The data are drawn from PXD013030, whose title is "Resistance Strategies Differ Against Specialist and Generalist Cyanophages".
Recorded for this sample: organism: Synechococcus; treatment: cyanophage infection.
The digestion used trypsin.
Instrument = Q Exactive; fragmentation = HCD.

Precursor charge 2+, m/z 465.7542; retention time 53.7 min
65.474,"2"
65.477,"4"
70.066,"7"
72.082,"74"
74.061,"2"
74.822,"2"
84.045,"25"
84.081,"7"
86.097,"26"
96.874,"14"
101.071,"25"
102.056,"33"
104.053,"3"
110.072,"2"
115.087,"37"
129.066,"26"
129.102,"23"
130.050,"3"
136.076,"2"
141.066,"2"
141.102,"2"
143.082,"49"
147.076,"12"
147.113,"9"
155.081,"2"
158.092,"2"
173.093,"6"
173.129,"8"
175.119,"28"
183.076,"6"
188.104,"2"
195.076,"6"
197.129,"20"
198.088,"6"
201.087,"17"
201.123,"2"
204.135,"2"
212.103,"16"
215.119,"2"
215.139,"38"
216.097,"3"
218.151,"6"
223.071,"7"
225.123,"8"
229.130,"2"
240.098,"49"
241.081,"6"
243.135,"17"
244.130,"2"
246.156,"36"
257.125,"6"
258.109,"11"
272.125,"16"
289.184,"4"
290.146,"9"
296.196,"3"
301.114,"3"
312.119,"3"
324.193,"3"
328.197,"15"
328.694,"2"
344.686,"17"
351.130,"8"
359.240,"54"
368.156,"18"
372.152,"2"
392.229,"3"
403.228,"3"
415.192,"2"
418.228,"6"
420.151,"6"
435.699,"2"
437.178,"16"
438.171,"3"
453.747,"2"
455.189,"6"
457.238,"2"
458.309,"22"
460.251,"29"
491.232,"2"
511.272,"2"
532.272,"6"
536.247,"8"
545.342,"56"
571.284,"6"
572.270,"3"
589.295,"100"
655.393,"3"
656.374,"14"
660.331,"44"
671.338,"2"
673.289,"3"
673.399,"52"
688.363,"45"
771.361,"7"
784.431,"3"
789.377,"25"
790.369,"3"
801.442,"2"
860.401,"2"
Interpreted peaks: {"y1+ +R": 175.119, "y2+ +A": 246.156, "y3+ +I": 359.240, "y4+ +V": 458.309, "y5+ +S": 545.342, "y6+ +Q": 673.399, "b2+ +EQ": 258.109, "b5+ +QSV": 572.270, "y1-NH3+": 158.092, "y2-NH3+": 229.130, "y6-H2O+": 655.393, "y6-NH3+": 656.374, "y6-H2O++": 328.197, "y6-NH3++": 328.694, "y7-NH3+": 784.431, "y7-H2O++": 392.229, "b2-H2O+": 240.098, "b2-NH3+": 241.081, "b3-H2O+": 368.156, "b4-H2O+": 455.189, "a1+": 102.056, "parent-NH3++": 457.238, "imm. V": 72.082, "imm. E-H2O": 84.045, "imm. L/I": 86.097, "imm. Q": 101.071}
Putative IDs:
* EQQSVIAR: high
Mods: none
Chemical formula: C38H67N13O14
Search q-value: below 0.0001
Residues the ladder does not order: E1-Q2
Looks chimeric with: ELVGNEAAK, charge 2, m/z 465.75; its peaks: y1+ 147.113, y2+ 218.151, b2+ 243.135, y4+ 418.228, y5+ 532.272, y6+ 589.295, y7+ 688.363, y8+ 801.442